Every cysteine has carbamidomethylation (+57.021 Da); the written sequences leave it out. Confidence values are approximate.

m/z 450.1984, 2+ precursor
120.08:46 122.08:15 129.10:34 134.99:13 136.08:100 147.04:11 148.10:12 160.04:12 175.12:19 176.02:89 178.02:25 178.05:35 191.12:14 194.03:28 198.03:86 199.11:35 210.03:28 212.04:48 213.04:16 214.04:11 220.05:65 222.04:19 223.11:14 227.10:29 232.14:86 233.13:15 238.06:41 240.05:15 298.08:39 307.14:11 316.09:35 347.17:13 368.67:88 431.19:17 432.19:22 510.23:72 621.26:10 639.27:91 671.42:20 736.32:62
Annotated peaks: 136.08 [imm(Y)] | 175.12 [y1] | 232.14 [y2] | 233.13 [a2] | 347.17 [y3] | 368.67 [y6²⁺] | 510.23 [y4] | 621.26 [y5-H2O] | 639.27 [y5] | 736.32 [y6]
Ranked matches: {"YPEYDGR": "99%"}
Molecular formula: C40H54N10O14
Error: +0.2 ppm
Cleavages seen: 6 of 6
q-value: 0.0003
Order not shown by the fragments: none

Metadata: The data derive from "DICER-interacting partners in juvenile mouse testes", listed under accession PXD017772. organism=Mus musculus. Sample details: material: testis lysate; time: 17-18 days postpartum; treatment: anti-DICER immunoprecipitation; extract: immunoprecipitate, on-bead trypsin digest. Digested with trypsin. The instrument in this experiment was Q Exactive HF-X; ions were fragmented by HCD.